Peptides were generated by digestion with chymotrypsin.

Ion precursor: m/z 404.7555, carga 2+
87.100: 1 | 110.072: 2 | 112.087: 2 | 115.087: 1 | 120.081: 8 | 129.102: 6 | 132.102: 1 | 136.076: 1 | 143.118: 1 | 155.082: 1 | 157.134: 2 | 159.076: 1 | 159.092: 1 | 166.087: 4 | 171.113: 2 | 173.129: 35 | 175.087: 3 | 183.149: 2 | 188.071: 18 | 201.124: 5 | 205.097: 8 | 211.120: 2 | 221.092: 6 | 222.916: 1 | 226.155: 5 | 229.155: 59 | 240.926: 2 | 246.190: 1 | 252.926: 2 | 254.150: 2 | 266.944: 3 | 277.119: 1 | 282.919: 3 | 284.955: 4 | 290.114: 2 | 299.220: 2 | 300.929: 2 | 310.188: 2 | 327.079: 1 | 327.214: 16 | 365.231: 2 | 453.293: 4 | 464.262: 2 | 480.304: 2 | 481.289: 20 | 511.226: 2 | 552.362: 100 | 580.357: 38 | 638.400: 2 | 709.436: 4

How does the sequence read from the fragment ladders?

Neutral precursor mass: 807.496 Da, from m/z 404.7555 at charge 2+.

y ions, from the C-terminus, starting at water plus a proton (19.018):
y1 132.102: +113.084 = L/I
y2 229.155: +97.053 = P
y(n) 638.400: +409.245 = an unresolved gap
y(n) 709.436: +71.036 = A
End of the y ladder to MH+: 99.07 = V

Stepping through the b ions from the N-terminus, beginning from a proton (1.007):
b2 171.113: +170.106 = a mass that would fit A + V, or G + L/I
b3 327.214: +156.101 = R
b5 481.289: +154.075 = a mass that would fit G + P
b6 580.357: +99.068 = V
(MH+ - H2O) less the final b ion: 210.14 = a mass that would fit L/I + P

What the steps support is VAR{154.075}VPL; they leave the rest open. Each L may be isoleucine.

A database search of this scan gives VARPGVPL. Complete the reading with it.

154.075 Da is PG, whose residues add up to 154.074.
The whole peptide comes to 807.497 Da, against 807.496 measured.

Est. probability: 0.99
Peak assignments: immonium R-NH3 (112.087); y1+ (132.102); a2+ (143.118); b2+ (171.113); y2+ (229.155); PGV internal (254.150); a3+ (299.220); b3-NH3+ (310.188); b3+ (327.214); a5+ (453.293); b5-NH3+ (464.262); b5+ (481.289); a6+ (552.362); b6+ (580.357); y6+ (638.400); y7+ (709.436)